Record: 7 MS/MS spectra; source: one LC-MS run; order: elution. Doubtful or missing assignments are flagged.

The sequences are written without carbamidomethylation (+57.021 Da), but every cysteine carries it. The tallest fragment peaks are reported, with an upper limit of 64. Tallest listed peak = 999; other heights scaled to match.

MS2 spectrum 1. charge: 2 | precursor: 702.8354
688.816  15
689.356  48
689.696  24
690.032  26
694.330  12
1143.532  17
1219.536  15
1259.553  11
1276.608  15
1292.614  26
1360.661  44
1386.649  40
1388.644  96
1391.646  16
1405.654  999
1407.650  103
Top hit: unidentified

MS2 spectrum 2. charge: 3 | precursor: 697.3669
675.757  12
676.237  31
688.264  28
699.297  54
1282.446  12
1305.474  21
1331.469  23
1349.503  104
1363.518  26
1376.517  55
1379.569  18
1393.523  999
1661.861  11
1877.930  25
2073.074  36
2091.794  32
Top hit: VLSEPHHPSGELTDFRIR, probability 60%
What each peak is: 1661.861 -> y14 | 1877.930 -> y16 +SE

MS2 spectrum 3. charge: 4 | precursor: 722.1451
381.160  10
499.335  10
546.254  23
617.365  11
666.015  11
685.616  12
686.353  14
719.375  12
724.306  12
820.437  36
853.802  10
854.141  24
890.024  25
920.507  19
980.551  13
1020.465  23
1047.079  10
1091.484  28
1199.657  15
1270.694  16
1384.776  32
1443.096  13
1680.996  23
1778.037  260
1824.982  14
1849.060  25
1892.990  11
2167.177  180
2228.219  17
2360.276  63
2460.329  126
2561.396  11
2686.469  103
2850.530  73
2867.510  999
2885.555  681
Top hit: QAQVVMHDQAPALIIAHSTVFEPVRK, probability 90%
Monoisotopic mass: 2884.5382 Da | Precursor mass error: +4.5 ppm | Protein's organism: Escherichia coli | Residues whose order the peaks leave open: Q1-A2, Q3-V4, M6-Q9, A12-I15, H17-E22, P23-K26
What each peak is: 499.335 -> y4 | 1199.657 -> y10 | 1270.694 -> y11 +A | 1680.996 -> y15 | 1778.037 -> y16 +P | 1849.060 -> y17 +A | 2360.276 -> y21 | 820.437 -> y22^3 +V | 2686.469 -> y24 +QV | 980.551 -> y18-NH3^2 | 1020.465 -> b9-NH3 | 1091.484 -> b10-NH3 | 546.254 -> b10-NH3^2 | 686.353 -> b13-H2O^2 | 1892.990 -> b18-H2O | 2885.555 -> precursor

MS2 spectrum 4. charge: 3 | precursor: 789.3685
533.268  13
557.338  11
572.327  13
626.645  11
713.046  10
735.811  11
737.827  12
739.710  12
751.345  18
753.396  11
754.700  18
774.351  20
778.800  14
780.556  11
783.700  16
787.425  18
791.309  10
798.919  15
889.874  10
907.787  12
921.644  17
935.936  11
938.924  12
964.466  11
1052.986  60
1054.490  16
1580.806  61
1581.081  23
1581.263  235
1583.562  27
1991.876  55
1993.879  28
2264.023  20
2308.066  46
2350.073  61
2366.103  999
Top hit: NFLDYCREGFYNNTIFHR, probability 90%
Monoisotopic mass: 2365.0698 Da | Precursor mass error: +5.8 ppm | Protein's organism: Escherichia coli | Residues whose order the peaks leave open: Y5-N12, N13-T14, I15-R18
What each peak is: 572.327 -> y4 | 787.425 -> y6 +NT | 938.924 -> y14^2 | 1991.876 -> y15 +D | 1052.986 -> y16^2 +L | 751.345 -> y17^3 +F | 783.700 -> precursor-NH3^3

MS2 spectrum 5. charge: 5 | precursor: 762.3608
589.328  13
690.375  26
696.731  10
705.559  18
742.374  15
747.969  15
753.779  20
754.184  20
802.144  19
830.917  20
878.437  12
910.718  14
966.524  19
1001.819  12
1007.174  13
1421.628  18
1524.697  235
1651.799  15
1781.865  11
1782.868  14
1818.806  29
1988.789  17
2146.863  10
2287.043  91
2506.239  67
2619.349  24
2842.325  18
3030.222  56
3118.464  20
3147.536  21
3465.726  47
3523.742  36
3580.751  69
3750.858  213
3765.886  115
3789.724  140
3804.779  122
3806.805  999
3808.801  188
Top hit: none found

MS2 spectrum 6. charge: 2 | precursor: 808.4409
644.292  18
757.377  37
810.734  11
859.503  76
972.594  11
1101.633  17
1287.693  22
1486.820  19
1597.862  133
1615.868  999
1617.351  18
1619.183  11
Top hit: EAKDAEIPVFLLDR, probability 90%
Monoisotopic mass: 1614.8617 Da | Precursor mass error: +3.4 ppm | Protein's organism: Escherichia coli | Residues whose order the peaks leave open: A2-K3, D4-A5, P8-R14
What each peak is: 859.503 -> y7 | 972.594 -> y8 +I | 1101.633 -> y9 +E | 1287.693 -> y11 +DA | 1486.820 -> y13 +AK | 644.292 -> b6 | 757.377 -> b7 +I | 1615.868 -> precursor

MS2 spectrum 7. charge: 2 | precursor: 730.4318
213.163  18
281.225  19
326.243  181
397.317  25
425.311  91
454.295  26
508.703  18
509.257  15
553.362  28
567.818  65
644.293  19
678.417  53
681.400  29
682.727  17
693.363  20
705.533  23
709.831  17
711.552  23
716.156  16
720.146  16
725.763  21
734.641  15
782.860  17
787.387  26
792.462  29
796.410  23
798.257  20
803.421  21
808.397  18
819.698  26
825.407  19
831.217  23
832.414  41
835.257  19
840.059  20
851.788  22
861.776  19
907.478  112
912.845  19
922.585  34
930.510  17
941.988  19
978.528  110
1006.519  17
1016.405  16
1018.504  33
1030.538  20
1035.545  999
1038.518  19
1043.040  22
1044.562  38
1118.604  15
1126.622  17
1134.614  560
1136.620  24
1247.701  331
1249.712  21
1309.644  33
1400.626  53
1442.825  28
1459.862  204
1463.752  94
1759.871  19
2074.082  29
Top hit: unknown

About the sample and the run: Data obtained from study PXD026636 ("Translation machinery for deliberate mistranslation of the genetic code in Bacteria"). The sample originates from Escherichia coli. Sample conditions: material: affinity-purified GFP-mCherry reporter protein; extract: trypsin and chymotrypsin digest. Digestion of the proteins employed trypsin. What were the spectra measured on? timsTOF Pro.